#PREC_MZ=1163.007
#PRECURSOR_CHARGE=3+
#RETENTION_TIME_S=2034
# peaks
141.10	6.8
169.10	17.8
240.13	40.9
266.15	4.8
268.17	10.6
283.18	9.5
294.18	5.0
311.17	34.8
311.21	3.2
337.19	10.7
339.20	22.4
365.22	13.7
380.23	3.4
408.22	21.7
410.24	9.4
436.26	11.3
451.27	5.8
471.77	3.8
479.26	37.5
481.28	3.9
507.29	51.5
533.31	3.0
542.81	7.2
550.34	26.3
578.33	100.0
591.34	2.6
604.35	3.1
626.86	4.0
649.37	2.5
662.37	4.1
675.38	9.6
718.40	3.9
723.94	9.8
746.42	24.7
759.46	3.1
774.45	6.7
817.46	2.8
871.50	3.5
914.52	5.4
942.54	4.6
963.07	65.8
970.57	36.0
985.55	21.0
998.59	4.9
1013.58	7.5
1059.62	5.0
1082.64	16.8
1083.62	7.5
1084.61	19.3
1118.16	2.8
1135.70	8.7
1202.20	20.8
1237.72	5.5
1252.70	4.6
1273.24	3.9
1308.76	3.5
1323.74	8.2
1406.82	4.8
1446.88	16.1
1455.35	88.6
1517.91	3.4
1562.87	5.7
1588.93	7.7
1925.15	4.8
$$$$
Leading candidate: PAAAPAVPPVAAAPAAPAAPPAAAAPTIPLRPAGLGGGIK (moderate) / APAAPAVPPVAAAPAAPAAPPAAAAPTIPLRPAGLGGGIK (very weak)
These differ by one swap of neighbours.
Fragment matches under the best match: a2 (141.10) | b2 (169.10) | b3 (240.13) | int(APP) (266.15) | int(PAV) (268.17) | a4 (283.18) | int(VPP) (294.18) | b4 (311.17) | int(PAAP) (337.19) | int(APAV) (339.20) | int(PAVP) (365.22) | a5 (380.23) | b5 (408.22) | int(PVAAA) (410.24) | int(PPVAA) (436.26) | a6 (451.27) | b6 (479.26) | int(PPVAAA) (507.29) | a7 (550.34) | b7 (578.33) | b8 (675.38) | y15++ (723.94) | y16++ (759.46) | b10 (871.50) | b11 (942.54) | y21++ (963.07) | y22++ (998.59) | b12 (1013.58) | y24++ (1082.64) | b13 (1084.61) | y25++ (1118.16) | y12 (1135.70) | y27++ (1202.20) | y28++ (1237.72) | b15 (1252.70) | y29++ (1273.24) | y30++ (1308.76) | b16 (1323.74) | y32++ (1406.82) | y15 (1446.88) | y33++ (1455.35) | y16 (1517.91) | b19 (1562.87)

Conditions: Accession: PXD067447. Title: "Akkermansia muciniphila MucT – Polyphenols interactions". Material from Akkermansia muciniphila ATCC BAA-835 was analysed. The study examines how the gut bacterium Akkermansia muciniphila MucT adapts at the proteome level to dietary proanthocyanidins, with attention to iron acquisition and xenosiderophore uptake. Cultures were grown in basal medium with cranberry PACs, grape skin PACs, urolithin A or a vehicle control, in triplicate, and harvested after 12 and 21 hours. Experimental condition: strain: MucT (ATCC BAA-835); material: cells; medium: basal medium; treatment: vehicle control; time: 12 h. Enzyme: trypsin. Mass spectrometer: Orbitrap Exploris 480. Fragmentation method: HCD.